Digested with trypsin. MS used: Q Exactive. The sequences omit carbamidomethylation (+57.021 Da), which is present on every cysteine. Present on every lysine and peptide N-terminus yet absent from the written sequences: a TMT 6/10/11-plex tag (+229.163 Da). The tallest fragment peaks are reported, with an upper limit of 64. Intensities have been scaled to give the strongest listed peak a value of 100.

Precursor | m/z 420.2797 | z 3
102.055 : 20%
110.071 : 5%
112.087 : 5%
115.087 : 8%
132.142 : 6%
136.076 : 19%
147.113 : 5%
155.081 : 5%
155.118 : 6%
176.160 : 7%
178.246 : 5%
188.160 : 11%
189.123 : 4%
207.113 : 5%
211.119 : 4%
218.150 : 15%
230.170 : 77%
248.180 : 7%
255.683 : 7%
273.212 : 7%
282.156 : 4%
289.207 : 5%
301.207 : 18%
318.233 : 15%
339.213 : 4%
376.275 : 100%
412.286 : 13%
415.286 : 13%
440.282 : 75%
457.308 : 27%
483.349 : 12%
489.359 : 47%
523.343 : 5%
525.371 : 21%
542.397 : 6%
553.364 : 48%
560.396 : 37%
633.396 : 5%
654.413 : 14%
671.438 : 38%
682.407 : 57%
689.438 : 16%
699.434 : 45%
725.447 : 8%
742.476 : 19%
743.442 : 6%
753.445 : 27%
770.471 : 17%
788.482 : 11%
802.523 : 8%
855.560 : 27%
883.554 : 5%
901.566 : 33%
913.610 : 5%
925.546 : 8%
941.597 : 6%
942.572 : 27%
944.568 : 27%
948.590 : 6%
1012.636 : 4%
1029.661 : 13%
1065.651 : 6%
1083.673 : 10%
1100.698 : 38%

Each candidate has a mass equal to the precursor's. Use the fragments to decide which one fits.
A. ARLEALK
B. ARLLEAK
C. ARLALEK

A, peptide ARLEALK. b and y ions matched: 10 for A, 6 for B and 6 for C.

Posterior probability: 99%
Annotation: 376.275 -> y1; 489.359 -> y2; 560.396 -> y3; 689.438 -> y4; 802.523 -> y5; 301.207 -> b1; 457.308 -> b2; 699.434 -> b4; 770.471 -> b5; 883.554 -> b6; 941.597 -> y6-NH3; 440.282 -> b2-NH3; 553.364 -> b3-NH3; 682.407 -> b4-NH3; 753.445 -> b5-NH3; 273.212 -> a1; 542.397 -> a3; 671.438 -> a4; 742.476 -> a5; 855.560 -> a6; 102.055 -> E immonium; 112.087 -> R-NH3 immonium; 230.170 -> whole tag